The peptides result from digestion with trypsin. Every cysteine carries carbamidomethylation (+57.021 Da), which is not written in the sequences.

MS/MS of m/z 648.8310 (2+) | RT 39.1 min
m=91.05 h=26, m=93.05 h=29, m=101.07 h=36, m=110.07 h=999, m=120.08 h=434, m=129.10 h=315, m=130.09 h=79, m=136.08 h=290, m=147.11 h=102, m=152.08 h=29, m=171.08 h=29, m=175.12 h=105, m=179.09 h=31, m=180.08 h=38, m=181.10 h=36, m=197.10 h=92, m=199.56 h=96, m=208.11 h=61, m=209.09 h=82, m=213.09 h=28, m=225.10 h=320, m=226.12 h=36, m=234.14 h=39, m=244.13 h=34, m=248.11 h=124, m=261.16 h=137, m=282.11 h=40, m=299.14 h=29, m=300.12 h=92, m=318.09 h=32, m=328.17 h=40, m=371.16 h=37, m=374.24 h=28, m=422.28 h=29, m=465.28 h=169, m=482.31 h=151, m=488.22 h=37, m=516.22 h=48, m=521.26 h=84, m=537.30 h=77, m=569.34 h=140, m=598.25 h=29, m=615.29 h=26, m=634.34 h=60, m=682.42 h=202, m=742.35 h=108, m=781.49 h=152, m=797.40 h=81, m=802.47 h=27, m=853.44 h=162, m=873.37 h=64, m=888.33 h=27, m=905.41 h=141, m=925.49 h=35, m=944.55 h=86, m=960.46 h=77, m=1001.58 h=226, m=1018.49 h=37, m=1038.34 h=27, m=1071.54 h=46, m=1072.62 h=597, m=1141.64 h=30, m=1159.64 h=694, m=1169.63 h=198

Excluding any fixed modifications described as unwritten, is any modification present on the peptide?
No, none to report.

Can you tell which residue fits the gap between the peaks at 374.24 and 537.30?
They sit 163.06 apart, and that matches tyrosine (Y) (residue mass 163.06).

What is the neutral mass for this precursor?
The calculation (m/z − 1.00728) × 2 returns 1295.647 Da.

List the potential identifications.
QPFASTQYLNK
Reliability: 99%

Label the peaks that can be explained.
[(101.07, "a1+"), (120.08, "F immonium"), (129.10, "y1-H2O+"), (130.09, "y1-NH3+"), (136.08, "Y immonium"), (147.11, "y1+"), (208.11, "b2-H2O+"), (209.09, "b2-NH3+"), (226.12, "b2+"), (244.13, "y2-NH3+"), (261.16, "y2+"), (374.24, "y3+"), (537.30, "y4+"), (742.35, "b7-H2O+"), (853.44, "y7+"), (905.41, "b8-H2O+"), (1018.49, "b9-H2O+"), (1071.54, "y9+")]
Another precursor seems to contribute: M(ox)KPEQQDIYYITGESK (3+, m/z 649.31): y2+ 234.14, y5+ 521.26, y6+ 634.34, y7+ 797.40, b7+ 873.37, y8+ 960.46